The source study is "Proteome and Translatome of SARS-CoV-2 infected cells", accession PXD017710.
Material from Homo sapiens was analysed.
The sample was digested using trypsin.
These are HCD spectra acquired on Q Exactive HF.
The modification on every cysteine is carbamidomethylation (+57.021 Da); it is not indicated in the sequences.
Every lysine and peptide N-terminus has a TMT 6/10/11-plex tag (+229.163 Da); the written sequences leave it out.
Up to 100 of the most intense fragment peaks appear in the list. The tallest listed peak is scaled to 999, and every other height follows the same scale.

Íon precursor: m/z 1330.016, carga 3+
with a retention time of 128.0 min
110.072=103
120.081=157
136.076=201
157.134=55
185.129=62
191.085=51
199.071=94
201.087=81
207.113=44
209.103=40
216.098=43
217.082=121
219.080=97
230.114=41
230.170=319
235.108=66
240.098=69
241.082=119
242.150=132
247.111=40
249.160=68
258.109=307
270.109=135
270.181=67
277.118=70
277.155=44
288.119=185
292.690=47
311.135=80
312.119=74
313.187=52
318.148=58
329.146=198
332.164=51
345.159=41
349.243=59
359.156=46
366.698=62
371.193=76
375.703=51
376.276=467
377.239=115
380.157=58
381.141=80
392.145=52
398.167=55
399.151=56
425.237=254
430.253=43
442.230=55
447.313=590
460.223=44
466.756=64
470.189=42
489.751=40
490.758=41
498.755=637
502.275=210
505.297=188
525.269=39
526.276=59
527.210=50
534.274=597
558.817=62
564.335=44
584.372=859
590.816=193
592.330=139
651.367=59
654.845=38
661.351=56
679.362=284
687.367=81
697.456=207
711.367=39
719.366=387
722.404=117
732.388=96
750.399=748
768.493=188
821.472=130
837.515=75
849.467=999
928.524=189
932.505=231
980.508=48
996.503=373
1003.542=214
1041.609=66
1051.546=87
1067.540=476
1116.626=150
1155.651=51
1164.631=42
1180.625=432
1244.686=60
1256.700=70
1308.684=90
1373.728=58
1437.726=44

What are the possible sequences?
FQSSAVM[Oxidation]ALQEASEAYLVGLFEDTNLCAIHAK
Estimated confidence: 99%

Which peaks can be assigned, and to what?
{"b6+": 849.467, "y3+": 584.372, "b5+": 750.399, "y2+": 447.313, "b8+": 1067.540, "y1+": 376.276, "b9+": 1180.625, "b7+": 996.503, "tag ion": 230.170, "internal QE": 258.109, "b4+": 679.362, "b7-CH4SO+": 932.505, "b8-CH4SO+": 1003.542, "y4+": 697.456, "immonium Y": 136.076, "internal QEA": 329.146, "y6+": 928.524, "b2+": 505.297, "y5+": 768.493, "internal EAS": 288.119, "immonium F": 120.081, "b9-CH4SO+": 1116.626, "b3+": 592.330, "internal EAS-H2O": 270.109, "internal LQ": 242.150, "a6+": 821.472, "internal SE": 217.082, "a5+": 722.404, "b1+": 377.239, "immonium H": 110.072, "internal M[Oxidation]A": 219.080, "b5-H2O+": 732.388, "internal SE-H2O": 199.071, "b10+": 1308.684, "internal EA": 201.087, "internal QEA-H2O": 311.135, "internal LQE": 371.193, "y9+": 1256.700, "internal FE": 277.118, "internal QE-H2O": 240.098, "internal YL-CO": 249.160, "internal LVG": 270.181, "internal AY": 235.108, "y7+": 1041.609, "internal AL": 185.129, "b10-CH4SO+": 1244.686, "a1+": 349.243, "a4+": 651.367, "b11-CH4SO+": 1373.728, "internal AVM[Oxidation]": 318.148, "b4-H2O+": 661.351, "internal AL-CO": 157.134, "internal ALQE": 442.230, "internal FED": 392.145, "internal ALQ": 313.187, "internal M[Oxidation]AL": 332.164, "internal M[Oxidation]A-CO": 191.085, "y8+": 1155.651, "y3++": 292.690, "internal ASEA": 359.156, "a3+": 564.335, "internal YL": 277.155, "internal M[Oxidation]ALQ": 460.223, "b11+": 1437.726, "internal AY-CO": 207.113, "internal QS": 216.098, "internal LCA": 345.159, "internal QE-CO": 230.114, "internal HA": 209.103, "internal VM[Oxidation]": 247.111}

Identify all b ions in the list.
b1, b2, b3, b4, b5, b6, b7, b8, b9, b10 and b11.